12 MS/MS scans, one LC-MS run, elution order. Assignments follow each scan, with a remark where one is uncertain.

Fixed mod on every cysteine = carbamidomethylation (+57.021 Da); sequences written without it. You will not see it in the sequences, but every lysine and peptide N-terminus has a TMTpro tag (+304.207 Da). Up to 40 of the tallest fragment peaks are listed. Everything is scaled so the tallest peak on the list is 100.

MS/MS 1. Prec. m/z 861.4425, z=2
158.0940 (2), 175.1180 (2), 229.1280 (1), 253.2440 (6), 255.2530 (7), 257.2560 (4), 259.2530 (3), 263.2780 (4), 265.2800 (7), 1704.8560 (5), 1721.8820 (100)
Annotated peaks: 175.1180 is y1 +R | 158.0940 is y1-NH3 | 229.1280 is y2-NH3 | 1721.8820 is p
Putative peptide: AANAASGAGGSSAAAGAR, low, 60%; else none of these, low, 40%

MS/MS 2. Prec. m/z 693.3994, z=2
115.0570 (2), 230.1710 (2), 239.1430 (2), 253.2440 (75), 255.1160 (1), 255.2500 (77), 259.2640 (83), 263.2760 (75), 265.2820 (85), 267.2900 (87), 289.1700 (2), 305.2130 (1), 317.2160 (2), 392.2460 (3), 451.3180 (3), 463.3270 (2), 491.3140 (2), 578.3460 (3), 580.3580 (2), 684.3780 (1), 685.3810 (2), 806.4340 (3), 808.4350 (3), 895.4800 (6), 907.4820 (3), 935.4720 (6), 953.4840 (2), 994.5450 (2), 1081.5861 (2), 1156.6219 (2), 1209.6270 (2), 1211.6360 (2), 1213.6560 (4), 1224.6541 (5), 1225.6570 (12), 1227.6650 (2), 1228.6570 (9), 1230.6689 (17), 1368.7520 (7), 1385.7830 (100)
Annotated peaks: 451.3180 is y1 +K | 580.3580 is y2 +E | 895.4800 is y5 +SNN | 994.5450 is y6 +V | 392.2460 is b1 +S | 491.3140 is b2 +V | 578.3460 is b3 +S | 806.4340 is b5 +NN | 935.4720 is b6 +E | 907.4820 is a6 | 1385.7830 is p | 305.2130 is whole tag
Putative peptide: SVSNNEK, moderate, 75%; else none of these, very low, 25%

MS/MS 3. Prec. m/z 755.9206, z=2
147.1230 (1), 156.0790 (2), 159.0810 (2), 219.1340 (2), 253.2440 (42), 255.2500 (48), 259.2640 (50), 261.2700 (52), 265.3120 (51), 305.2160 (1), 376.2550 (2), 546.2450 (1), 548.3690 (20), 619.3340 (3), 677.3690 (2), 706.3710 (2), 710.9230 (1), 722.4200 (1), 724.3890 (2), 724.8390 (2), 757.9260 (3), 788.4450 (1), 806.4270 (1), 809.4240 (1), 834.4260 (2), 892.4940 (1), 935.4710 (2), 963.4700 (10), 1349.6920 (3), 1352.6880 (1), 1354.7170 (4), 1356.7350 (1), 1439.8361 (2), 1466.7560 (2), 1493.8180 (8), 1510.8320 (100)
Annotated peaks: 548.3690 is y2 +PK | 892.4940 is y5 +SQE | 376.2550 is b1 +A | 619.3340 is b4 +GDA | 706.3710 is b5 +S | 834.4260 is b6 +Q | 963.4700 is b7 +E | 788.4450 is y4-NH3 | 806.4270 is a6 | 935.4710 is a7 | 1510.8320 is p | 305.2160 is whole tag
Putative peptide: AGDASQEPK, moderate, 75%; else none of these, very low, 25%

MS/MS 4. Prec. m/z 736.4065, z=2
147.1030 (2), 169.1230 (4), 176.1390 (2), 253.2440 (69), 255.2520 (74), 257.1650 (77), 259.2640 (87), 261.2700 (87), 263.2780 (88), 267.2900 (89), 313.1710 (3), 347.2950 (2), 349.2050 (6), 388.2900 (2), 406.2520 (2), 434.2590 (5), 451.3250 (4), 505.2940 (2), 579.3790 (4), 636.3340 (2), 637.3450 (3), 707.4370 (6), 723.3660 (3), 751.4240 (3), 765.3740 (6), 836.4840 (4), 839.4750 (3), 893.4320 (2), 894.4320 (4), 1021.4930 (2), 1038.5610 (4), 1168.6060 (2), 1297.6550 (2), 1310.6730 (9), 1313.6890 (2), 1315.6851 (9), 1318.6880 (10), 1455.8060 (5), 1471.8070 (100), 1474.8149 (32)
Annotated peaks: 451.3250 is y1 +K | 579.3790 is y2 +Q | 707.4370 is y3 +Q | 836.4840 is y4 +E | 1038.5610 is y6 +AM | 434.2590 is b1 +E | 505.2940 is b2 +A | 636.3340 is b3 +M | 765.3740 is b4 +E | 893.4320 is b5 +Q | 1021.4930 is b6 +Q | 1471.8070 is p
Putative peptide: EAMEQQK, moderate, 80%; else none of these, very low, 20%

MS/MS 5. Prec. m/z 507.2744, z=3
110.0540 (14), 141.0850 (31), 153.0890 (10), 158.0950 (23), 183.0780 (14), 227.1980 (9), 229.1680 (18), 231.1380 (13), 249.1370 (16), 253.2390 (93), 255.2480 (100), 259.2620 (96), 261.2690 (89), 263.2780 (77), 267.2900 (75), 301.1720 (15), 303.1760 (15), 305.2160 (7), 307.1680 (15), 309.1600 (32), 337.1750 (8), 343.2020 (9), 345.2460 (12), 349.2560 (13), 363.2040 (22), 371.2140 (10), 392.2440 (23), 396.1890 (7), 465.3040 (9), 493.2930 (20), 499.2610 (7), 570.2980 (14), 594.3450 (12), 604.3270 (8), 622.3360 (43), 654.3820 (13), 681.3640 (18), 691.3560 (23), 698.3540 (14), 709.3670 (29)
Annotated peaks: 303.1760 is y2 +QR | 499.2610 is y4 +N[Ammonia-loss]V | 570.2980 is y5 +A | 698.3540 is y6 +Q | 392.2440 is b1 +S | 493.2930 is b2 +T | 622.3360 is b3 +E | 709.3670 is b4 +S | 604.3270 is b3-H2O | 691.3560 is b4-H2O | 594.3450 is a3 | 396.1890 is int. QAN[Ammonia-loss]V | 305.2160 is whole tag
Putative peptide: STESLQAN[Ammonia-loss]VQR, moderate, 65%; else none of these, very low, 35%

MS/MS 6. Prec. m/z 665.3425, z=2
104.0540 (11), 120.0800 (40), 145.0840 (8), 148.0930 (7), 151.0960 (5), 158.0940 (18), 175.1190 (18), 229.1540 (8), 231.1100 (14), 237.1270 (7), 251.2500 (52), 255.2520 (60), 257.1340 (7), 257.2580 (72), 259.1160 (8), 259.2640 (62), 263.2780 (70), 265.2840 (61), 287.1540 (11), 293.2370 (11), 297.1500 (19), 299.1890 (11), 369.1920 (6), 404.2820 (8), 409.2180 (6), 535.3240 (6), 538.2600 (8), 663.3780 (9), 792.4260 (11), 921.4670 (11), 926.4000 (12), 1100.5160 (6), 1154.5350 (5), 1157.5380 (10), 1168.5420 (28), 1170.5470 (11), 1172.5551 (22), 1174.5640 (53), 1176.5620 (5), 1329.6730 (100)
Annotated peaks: 175.1190 is y1 +R | 409.2180 is y3 +FS | 538.2600 is y4 +E | 926.4000 is y7 +MQE | 404.2820 is b1 +V | 535.3240 is b2 +M | 663.3780 is b3 +Q | 792.4260 is b4 +E | 921.4670 is b5 +E | 158.0940 is y1-NH3 | 1329.6730 is p | 104.0540 is immonium M | 120.0800 is immonium F
Putative peptide: VMQEEFSR, moderate, 80%; else none of these, very low, 20%

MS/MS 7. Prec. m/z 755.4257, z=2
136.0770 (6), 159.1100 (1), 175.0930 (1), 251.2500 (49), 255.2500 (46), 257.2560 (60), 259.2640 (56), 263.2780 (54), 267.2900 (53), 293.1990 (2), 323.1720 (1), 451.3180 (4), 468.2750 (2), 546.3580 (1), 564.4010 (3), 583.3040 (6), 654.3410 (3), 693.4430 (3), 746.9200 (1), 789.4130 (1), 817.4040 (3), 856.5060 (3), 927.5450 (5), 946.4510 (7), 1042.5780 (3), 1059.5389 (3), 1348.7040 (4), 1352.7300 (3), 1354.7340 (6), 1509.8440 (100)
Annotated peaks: 451.3180 is y1 +K | 564.4010 is y2 +L | 693.4430 is y3 +E | 856.5060 is y4 +Y | 927.5450 is y5 +A | 1042.5780 is y6 +D | 468.2750 is b1 +Y | 583.3040 is b2 +D | 654.3410 is b3 +A | 817.4040 is b4 +Y | 946.4510 is b5 +E | 1059.5389 is b6 +L | 789.4130 is a4 | 746.9200 is p-NH3^2 | 1509.8440 is p | 136.0770 is immonium Y
Putative peptide: YDAYELK, high, 90%
Elemental formula: C58[13C]14H110N10[15N]4O20 | Monoisotopic mass: 1508.8372 Da | Backbone bonds with an ion: 6 of 6

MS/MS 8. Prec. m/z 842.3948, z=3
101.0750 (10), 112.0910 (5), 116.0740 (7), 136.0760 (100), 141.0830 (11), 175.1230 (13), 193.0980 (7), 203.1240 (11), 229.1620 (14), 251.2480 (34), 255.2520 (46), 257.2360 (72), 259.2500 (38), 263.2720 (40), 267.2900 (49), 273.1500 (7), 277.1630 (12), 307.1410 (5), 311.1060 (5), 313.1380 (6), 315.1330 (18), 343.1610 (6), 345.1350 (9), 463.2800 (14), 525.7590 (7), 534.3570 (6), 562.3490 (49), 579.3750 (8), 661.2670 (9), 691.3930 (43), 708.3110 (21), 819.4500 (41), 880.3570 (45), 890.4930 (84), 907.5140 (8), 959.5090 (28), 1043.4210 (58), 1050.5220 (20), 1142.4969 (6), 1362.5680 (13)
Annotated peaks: 708.3110 is y6 | 880.3570 is y8 +GD | 1043.4210 is y9 +Y | 1142.4969 is y10 +V | 1362.5680 is y12 +GY | 463.2800 is b2 +SA | 562.3490 is b3 +V | 691.3930 is b4 +E | 819.4500 is b5 +Q | 890.4930 is b6 +A | 1050.5220 is b7 +C | 534.3570 is a3 | 136.0760 is immonium Y
Putative peptide: SAVEQACIGYVYGDSTCGQR, very high, 99%
Elemental formula: C99[13C]7H166N28[15N]2O37S2 | Monoisotopic mass: 2524.1647 Da | Backbone bonds with an ion: 11 of 19 | From protein: Sterol carrier protein 2 (Scp2, G3GW11) | Protein positions: 55-74

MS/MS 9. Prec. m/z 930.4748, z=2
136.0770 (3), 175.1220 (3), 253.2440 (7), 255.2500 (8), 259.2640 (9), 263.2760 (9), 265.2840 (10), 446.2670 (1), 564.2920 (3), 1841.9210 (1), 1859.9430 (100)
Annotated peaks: 175.1220 is y1 +R | 446.2670 is y4 +TAV | 564.2920 is b3 +SGD | 1859.9430 is p | 136.0770 is immonium Y
Putative peptide: SGDPVNYYVDTAVR, low, 60%; else none of these, low, 40%

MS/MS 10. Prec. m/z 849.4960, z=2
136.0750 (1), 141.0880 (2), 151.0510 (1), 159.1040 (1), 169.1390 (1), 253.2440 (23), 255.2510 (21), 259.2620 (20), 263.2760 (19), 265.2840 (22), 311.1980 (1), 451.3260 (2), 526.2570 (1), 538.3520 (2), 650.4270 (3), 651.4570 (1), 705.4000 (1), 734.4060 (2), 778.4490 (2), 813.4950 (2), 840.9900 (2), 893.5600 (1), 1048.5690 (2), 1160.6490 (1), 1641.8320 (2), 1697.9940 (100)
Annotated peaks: 451.3260 is y1 +K | 538.3520 is y2 +S | 893.5600 is y5 +EII | 734.4060 is b4 | 1160.6490 is b8 | 840.9900 is p-NH3^2 | 1697.9940 is p
Putative peptide: SDQVAEIISK, moderate, 75%; else none of these, very low, 25%

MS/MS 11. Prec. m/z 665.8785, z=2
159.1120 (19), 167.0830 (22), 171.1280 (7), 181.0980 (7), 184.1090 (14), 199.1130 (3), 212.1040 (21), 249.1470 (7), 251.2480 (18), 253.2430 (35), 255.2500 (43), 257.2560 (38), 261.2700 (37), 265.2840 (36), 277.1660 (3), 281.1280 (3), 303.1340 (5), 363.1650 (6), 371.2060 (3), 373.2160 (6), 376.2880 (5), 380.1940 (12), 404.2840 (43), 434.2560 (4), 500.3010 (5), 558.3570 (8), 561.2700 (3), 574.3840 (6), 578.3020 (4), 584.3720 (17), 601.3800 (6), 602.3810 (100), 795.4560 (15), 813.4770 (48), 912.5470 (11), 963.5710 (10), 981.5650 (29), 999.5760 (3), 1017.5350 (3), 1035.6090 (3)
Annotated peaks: 404.2840 is b1 +V | 602.3810 is b3 +PT | 813.4770 is b5 +PN | 912.5470 is b6 +V | 999.5760 is b7 +S | 584.3720 is b3-H2O | 981.5650 is b7-H2O | 376.2880 is a1 | 574.3840 is a3 | 184.1090 is int. PN-CO | 212.1040 is int. PN
Putative peptide: VPTPNVSVVD, very high, 98%
Elemental formula: C53[13C]7H100N12[15N]2O19 | Monoisotopic mass: 1329.7465 Da | Backbone bonds with an ion: 5 of 9

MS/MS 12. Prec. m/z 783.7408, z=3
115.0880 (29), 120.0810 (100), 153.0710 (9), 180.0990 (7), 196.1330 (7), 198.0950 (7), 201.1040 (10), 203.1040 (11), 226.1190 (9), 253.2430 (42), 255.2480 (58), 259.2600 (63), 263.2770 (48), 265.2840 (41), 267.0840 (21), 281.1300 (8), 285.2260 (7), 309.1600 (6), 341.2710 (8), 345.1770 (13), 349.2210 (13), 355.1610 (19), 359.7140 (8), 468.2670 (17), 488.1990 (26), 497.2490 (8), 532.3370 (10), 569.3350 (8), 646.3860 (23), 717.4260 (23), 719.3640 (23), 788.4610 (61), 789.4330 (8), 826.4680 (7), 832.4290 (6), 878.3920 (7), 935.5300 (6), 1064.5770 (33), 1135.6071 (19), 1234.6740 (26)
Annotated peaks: 488.1990 is y4 | 532.3370 is b2 +IN | 646.3860 is b3 +N | 717.4260 is b4 +A | 788.4610 is b5 +A | 935.5300 is b6 +F | 1064.5770 is b7 +E | 1135.6071 is b8 +A | 1234.6740 is b9 +V | 355.1610 is int. PQE | 120.0810 is immonium F
Putative peptide: INNAAFEAVVVTNTIPQED, high, 90%
Elemental formula: C97[13C]7H166N24[15N]2O35 | Monoisotopic mass: 2348.2184 Da | Backbone bonds with an ion: 9 of 18 | From protein: Ribose-phosphate pyrophosphokinase 2 (Prps2, A0A9J7JS90) | Protein positions: 264-282

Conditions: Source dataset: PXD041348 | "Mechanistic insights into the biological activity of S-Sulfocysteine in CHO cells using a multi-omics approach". Material from Cricetulus griseus was analysed. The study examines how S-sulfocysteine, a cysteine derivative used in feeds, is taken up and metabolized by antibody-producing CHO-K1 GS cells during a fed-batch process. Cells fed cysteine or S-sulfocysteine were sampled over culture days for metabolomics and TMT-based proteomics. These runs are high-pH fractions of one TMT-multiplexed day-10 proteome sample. The sample: run type: fraction series; strain: CHO-K1 GS; material: cells; extract: tryptic peptides, high pH reversed-phase fraction; fraction: fraction 2. Protein digestion was performed with trypsin. Instrument | timsTOF Pro.